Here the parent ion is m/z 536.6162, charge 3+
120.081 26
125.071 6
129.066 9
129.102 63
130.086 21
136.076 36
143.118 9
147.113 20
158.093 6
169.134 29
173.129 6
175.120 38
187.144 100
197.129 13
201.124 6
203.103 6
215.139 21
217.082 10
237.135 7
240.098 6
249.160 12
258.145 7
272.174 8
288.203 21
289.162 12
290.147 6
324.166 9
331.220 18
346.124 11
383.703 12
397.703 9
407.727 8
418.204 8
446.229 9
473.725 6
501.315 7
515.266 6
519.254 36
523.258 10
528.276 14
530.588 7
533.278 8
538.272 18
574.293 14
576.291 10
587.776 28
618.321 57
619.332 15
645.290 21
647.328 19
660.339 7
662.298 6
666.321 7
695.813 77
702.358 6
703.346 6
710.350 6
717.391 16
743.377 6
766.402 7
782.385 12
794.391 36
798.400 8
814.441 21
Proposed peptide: TTVHHAFPVVTENR
How sure: 0.99
Chemical formula: C71H110N22O21
Monoisotopic mass: 1606.8216 Da
Precursor mass error: +3.2 ppm
Peak labels: [(618.321, "y5"), (175.120, "y1"), (519.254, "y4"), (794.391, "b7"), (120.081, "F immonium"), (814.441, "y7"), (647.328, "b6"), (717.391, "y6"), (619.332, "a6"), (289.162, "y2"), (576.291, "b5"), (324.166, "b6 2+"), (446.229, "b8 2+"), (397.703, "b7 2+"), (407.727, "y7 2+"), (418.204, "y3"), (766.402, "a7"), (660.339, "b12 2+"), (158.093, "y1-NH3"), (203.103, "b2")]

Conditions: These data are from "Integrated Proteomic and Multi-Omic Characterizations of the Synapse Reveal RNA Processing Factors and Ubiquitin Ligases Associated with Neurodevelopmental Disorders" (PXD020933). Organisms in this study: Homo sapiens and Mus musculus. Proteins were subjected to digestion with trypsin. For these measurements the instrument was Q Exactive and fragmentation was done by HCD.